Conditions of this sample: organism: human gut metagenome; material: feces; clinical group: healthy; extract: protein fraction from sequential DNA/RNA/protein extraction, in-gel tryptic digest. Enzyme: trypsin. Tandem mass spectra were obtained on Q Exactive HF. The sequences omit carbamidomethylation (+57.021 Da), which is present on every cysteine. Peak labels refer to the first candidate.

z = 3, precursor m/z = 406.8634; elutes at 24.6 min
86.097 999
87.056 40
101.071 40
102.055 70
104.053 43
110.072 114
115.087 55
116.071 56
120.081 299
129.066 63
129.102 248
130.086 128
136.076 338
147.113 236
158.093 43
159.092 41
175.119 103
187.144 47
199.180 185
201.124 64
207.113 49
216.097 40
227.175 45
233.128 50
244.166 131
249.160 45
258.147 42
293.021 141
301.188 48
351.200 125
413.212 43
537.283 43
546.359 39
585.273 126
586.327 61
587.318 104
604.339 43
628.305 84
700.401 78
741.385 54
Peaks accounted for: 147.11: y1 | 413.21: y3 | 207.11: y3++ | 628.31: y5 | 741.39: y6 | 216.10: b2 | 129.10: y1-H2O | 130.09: y1-NH3 | 258.15: y2-H2O | 201.12: LS internal | 86.10: immonium L/I | 87.06: immonium N | 101.07: immonium Q | 102.06: immonium E | 110.07: immonium H | 120.08: immonium F
Peptide: TNFDLSQHEK
How sure: 99%
PTMs: none; Theoretical neutral mass: 1217.5677 Da; Bonds covered: 5 of 9